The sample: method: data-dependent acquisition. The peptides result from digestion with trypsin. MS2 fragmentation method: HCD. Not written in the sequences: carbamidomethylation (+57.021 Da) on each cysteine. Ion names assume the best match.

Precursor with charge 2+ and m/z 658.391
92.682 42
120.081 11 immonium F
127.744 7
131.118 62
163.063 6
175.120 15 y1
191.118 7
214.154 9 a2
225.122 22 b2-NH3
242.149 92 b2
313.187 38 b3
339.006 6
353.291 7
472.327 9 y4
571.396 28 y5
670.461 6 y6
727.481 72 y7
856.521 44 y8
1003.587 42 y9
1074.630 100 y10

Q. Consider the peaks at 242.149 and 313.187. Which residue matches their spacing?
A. The match is alanine (A): gap 71.038, residue mass 71.037.

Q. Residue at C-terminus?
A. R, that is, arginine.

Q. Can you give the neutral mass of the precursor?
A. The expression (m/z − 1.00728) × 2 evaluates to 1314.767 Da.

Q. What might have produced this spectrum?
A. LQAFEGVVIAIR [99%]

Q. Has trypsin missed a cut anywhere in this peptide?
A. No site was missed.

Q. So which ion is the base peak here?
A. At m/z 1074.630: y10, corresponding to the last 10 residues (AFEGVVIAIR), charge 1+.